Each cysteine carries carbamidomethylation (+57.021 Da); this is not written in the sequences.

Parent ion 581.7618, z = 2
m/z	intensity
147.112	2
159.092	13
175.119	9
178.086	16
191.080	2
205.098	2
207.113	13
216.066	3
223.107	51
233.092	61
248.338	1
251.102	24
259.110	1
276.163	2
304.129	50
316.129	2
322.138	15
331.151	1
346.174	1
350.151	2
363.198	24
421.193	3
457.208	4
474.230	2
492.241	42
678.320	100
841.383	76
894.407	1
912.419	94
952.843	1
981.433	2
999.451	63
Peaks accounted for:
Imm-W: 159.092
y1: 175.119
a2: 223.107
b2-H2O: 233.092
b2: 251.102
y2: 276.163
b3-H2O: 304.129
internal WE: 316.129
b3: 322.138
y5-NH3++: 331.151
y3-NH3: 346.174
internal YW: 350.151
y3: 363.198
y6++: 421.193
y4-H2O: 474.230
y4: 492.241
y5: 678.320
y6: 841.383
y7-H2O: 894.407
y7: 912.419
y8-H2O: 981.433
y8: 999.451
Best match: YSAYWESTR
Certainty: 99%
Not ruled out: nothing close
Mods: none
Elemental formula: C53H71N13O17
Precursor mass error: -0.0 ppm
Intensity explained: 93%
Bonds covered: 8 of 8
Protein match: Pyruvate carboxylase 1 (pyc-1, O17732)
Species: Caenorhabditis elegans
Observed mass: 1161.509 Da
Residues the ladder does not order: none

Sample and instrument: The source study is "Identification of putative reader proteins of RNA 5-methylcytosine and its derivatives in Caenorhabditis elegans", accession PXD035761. The sample was prepared from Caenorhabditis elegans. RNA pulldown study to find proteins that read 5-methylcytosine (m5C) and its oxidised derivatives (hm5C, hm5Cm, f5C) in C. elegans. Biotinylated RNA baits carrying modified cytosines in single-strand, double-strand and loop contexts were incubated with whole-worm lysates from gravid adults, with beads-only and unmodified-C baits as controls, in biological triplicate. Sample details: material: whole worm lysate, RNA bait pulldown; time: gravid adult; medium: NGM plates with E. coli HB101. The peptides come from proteins digested with trypsin. The instrument was Q Exactive. Note that fragments of known charge are reported as if singly charged.